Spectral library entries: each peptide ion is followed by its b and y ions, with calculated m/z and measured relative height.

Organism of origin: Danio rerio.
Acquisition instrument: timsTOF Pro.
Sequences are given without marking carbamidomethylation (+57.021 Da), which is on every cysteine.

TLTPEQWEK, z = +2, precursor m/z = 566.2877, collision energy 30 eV
215.1390;0.13 b2
276.1554;0.31 y2
316.1867;0.35 b3
462.2347;0.26 y3
542.2820;0.24 b5
590.2933;0.51 y4
670.3406;0.06 b6
719.3359;0.18 y5
816.3887;1.00 y6
856.4199;0.26 b7
917.4363;0.36 y7
985.4625;0.20 b8
1030.5204;0.15 y8

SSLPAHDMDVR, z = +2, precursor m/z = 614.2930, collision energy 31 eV
274.1874;1.00 y2
288.1554;0.03 b3
385.2082;0.12 b4
389.2143;0.13 y3
456.2453;0.09 b5
520.2548;0.13 y4
593.3042;0.05 b6
635.2817;0.38 y5
708.3311;0.09 b7
772.3406;0.20 y6
839.3716;0.08 b8
843.3777;0.13 y7
940.4305;0.28 y8
954.3986;0.03 b9
1053.5146;0.02 y9

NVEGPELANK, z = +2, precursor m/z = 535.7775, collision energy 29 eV
214.1186;0.46 b2
261.1557;0.37 y2
332.1928;0.52 y3
343.1612;0.61 b3
400.1827;0.31 b4
445.2769;1.00 y4
574.3195;0.14 y5
671.3723;0.46 y6
728.3937;0.35 y7
810.3992;0.16 b8
857.4363;0.24 y8
956.5048;0.15 y9

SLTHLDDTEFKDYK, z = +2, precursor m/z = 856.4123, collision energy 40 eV
302.1711;0.43 b3
310.1761;0.48 y2
425.2031;0.36 y3
439.2299;0.71 b4
552.3140;1.00 b5
553.2980;0.64 y4
667.3409;0.07 b6
700.3665;0.09 y5
782.3679;0.53 b7
829.4091;0.33 y6
883.4156;0.26 b8
930.4567;0.43 y7
1012.4582;0.23 b9
1045.4836;0.57 y8
1159.5266;0.33 b10
1160.5106;0.35 y9
1273.5947;0.52 y10
1287.6216;0.15 b11
1402.6486;0.46 b12
1410.6536;0.07 y11

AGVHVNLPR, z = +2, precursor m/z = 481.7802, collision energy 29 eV
272.1717;0.14 y2
365.1932;0.27 b4
385.2558;0.07 y3
464.2616;0.18 b5
499.2987;1.00 y4
578.3045;0.18 b6
598.3671;0.95 y5
691.3886;0.13 b7
735.4260;0.44 y6
834.4944;0.03 y7
891.5159;0.06 y8

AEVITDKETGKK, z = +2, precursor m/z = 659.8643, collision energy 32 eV
201.0870;0.15 b2
275.2078;0.14 y2
300.1554;1.00 b3
332.2292;0.23 y3
413.2395;0.15 b4
433.2769;0.29 y4
514.2872;0.18 b5
562.3195;0.04 y5
629.3141;0.08 b6
690.4145;0.26 y6
805.4414;0.22 y7
886.4517;0.14 b8
906.4891;0.37 y8
987.4993;0.09 b9
1019.5732;0.18 y9
1118.6416;0.18 y10
1172.6157;0.03 b11